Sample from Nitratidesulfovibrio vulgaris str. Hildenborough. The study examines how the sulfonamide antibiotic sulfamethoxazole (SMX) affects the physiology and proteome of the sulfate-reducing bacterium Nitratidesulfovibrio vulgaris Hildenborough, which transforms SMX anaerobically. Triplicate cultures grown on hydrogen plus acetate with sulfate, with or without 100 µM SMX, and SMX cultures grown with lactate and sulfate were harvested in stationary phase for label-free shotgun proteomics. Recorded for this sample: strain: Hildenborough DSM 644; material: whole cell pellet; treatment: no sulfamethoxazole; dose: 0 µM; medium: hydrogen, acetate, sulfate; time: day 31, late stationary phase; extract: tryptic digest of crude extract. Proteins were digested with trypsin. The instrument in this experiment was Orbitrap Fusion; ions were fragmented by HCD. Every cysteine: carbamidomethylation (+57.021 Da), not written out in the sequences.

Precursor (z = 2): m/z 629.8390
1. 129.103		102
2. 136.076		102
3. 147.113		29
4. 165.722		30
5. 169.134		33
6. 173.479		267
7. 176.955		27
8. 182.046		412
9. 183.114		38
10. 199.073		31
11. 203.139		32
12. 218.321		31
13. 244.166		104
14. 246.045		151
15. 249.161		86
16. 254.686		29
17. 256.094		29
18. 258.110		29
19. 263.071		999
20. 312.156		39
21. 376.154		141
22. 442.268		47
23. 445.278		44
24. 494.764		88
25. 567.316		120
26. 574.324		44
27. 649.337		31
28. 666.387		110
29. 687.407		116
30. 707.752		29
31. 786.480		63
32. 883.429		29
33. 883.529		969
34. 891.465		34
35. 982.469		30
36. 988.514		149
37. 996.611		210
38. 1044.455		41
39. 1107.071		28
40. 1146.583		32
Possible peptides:
  DM(ox)LPVLEQVAK (high)
Mass error: -0.3 ppm | Matched intensity: 62% | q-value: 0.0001 | From protein: Chaperonin GroEL (groEL, Q72AL6) | Residues: 232-242
Interpreted peaks: 263.07 b2 | 883.53 y8 | 996.61 y9 | 376.15 b3 | 567.32 internal PVLEQ | 687.41 y6 | 666.39 internal PVLEQV | 129.10 y1-18 | 786.48 y7 | 442.27 y8^2 | 574.32 y5 | 445.28 y4 | 312.16 b3-64 | 199.07 b2-64 | 147.11 y1 | 258.11 internal EQ
Likely co-fragmented peptide: LSAPELLETMR [z=2] - 649.34 y5 | 891.47 y7 | 988.51 y8 | 1146.58 y10